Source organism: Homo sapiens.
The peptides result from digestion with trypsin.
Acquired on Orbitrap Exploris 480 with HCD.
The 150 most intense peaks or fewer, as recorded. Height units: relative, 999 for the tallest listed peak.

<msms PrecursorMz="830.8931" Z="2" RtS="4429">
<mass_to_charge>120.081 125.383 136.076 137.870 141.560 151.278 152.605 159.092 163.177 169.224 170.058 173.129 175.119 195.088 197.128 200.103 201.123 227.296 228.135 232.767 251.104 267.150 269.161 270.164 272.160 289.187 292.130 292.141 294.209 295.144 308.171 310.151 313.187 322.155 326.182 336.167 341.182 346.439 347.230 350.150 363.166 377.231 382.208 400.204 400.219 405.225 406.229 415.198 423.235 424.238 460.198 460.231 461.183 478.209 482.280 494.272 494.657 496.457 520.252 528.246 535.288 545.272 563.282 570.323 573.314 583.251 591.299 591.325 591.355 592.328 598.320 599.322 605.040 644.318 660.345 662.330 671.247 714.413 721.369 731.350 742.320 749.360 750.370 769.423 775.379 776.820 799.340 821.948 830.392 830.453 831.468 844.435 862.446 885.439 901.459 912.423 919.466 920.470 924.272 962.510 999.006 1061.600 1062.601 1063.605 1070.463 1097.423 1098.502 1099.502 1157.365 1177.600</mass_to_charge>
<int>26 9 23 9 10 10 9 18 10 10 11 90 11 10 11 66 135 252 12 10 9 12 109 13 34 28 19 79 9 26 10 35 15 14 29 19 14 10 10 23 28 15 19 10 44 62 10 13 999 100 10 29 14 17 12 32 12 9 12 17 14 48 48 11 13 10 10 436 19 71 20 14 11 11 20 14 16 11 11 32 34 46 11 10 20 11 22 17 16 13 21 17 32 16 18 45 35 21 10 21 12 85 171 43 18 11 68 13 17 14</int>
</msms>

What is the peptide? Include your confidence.
SIAQYWLGC(triox)PAPGHL
ID confidence: 0.90

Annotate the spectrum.
immonium Y = 136.076, immonium W = 159.092, a2 = 173.129, int GH = 195.088, int AQ = 200.103, b2 = 201.123, y2 = 269.161, y2 isotope = 270.164, b3 = 272.160, int QY = 292.130, int PGH = 292.141, y3-H2O = 308.171, int IAQ = 313.187, int YW-CO = 322.155, y3 = 326.182, int YW = 350.150, int AQY = 363.166, b4-H2O = 382.208, b4 = 400.219, y4-H2O = 405.225, y4-H2O isotope = 406.229, y4 = 423.235, y4 isotope = 424.238, int PAPGH = 460.231, int QYW = 478.209, y5 = 494.272, int YWLG = 520.252, a5 = 535.288, b5-H2O = 545.272, b5 = 563.282, y6 = 591.325, y6 isotope = 592.328, a6 = 721.369, b6-H2O = 731.350, y7 = 742.320, b6 = 749.360, b6 isotope = 750.370, y8 = 799.340, b7-H2O = 844.435, b7 = 862.446, b8-H2O = 901.459, y9 = 912.423, b8 = 919.466, b8 isotope = 920.470, b9 = 1070.463, y10 = 1098.502, y10 isotope = 1099.502

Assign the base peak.
Peak m/z 423.235 -> y4: the last 4 residues (PGHL), charge 1+.